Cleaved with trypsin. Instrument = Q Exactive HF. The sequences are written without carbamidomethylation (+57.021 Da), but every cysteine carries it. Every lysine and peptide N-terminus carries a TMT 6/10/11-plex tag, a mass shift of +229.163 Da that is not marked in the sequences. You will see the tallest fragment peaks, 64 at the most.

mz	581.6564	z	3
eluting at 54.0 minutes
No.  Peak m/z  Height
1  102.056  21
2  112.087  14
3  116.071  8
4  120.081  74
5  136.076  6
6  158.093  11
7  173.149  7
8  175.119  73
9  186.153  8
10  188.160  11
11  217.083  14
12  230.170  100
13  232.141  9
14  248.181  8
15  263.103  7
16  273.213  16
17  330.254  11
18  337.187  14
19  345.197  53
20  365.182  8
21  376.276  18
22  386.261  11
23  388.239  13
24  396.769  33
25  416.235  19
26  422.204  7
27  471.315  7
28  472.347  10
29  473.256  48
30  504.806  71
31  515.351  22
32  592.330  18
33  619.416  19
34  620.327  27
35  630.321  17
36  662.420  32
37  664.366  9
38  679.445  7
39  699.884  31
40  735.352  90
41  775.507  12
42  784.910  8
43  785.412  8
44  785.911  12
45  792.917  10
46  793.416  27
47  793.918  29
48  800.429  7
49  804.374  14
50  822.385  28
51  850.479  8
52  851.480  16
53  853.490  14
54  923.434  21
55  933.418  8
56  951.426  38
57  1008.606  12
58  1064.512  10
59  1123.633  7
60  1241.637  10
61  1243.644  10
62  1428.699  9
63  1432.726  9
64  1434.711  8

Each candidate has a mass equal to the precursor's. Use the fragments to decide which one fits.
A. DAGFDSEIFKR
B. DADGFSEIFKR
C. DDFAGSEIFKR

Selected: A, DAGFDSEIFKR.

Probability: 0.99
Peak identities: 102.056 [imm E]; 112.087 [imm R-NH3]; 120.081 [imm F]; 158.093 [y1-NH3]; 175.119 [y1]; 217.083 [int SE]; 230.170 [tag ion]; 263.103 [int FD]; 345.197 [b1]; 388.239 [a2]; 396.769 [y4^2]; 416.235 [b2]; 473.256 [b3]; 504.806 [y6^2]; 515.351 [y2-NH3]; 592.330 [a4]; 620.327 [b4]; 662.420 [y3-NH3]; 664.366 [y9^2]; 679.445 [y3]; 699.884 [y10^2]; 735.352 [b5]; 775.507 [y4-NH3]; 804.374 [b6-H2O]; 822.385 [b6]; 923.434 [a7]; 933.418 [b7-H2O]; 951.426 [b7]; 1008.606 [y6]; 1064.512 [b8]; 1123.633 [y7]